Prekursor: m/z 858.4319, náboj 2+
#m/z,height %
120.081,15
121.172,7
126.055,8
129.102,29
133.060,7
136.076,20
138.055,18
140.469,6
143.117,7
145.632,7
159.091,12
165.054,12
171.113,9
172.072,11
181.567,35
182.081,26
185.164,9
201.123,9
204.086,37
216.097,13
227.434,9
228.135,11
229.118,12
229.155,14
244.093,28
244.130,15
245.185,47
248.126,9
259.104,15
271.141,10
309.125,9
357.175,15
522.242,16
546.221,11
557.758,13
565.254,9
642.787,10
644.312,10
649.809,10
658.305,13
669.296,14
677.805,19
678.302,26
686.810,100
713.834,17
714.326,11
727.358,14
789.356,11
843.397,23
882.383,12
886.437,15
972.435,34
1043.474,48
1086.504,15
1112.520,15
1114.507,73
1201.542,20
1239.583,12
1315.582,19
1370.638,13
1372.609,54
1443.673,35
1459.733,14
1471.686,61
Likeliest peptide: AGDQDVTREAASNGVLL, 0.50; alternatively AGDQDVTREAASNGVLI, 0.50
I/L variants: identical fragment masses.
Neutral mass: 1714.849 Da
Peak annotations for the leading candidate:
- 245.185: y2
- 244.093: b3
- 843.397: b8
- 972.435: b9
- 1043.474: b10
- 522.242: b10++
- 1114.507: b11
- 557.758: b11++
- 1201.542: b12
- 1315.582: b13
- 658.305: b13++
- 1372.609: b14
- 686.810: b14++
- 1471.686: b15
- 669.296: b7-H2O
- 677.805: b14-H2O++
- 678.302: b14-NH3++
- 216.097: a3
- 1443.673: a15
- 172.072: internal NG
- 201.123: internal VT
- 259.104: internal SNG
- 271.141: internal NGV

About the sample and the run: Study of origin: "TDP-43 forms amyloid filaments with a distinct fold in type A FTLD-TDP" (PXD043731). The biological source of the sample is Homo sapiens. enzyme=chymotrypsin. The fragmentation method was HCD, and the measurements were made on Orbitrap Eclipse.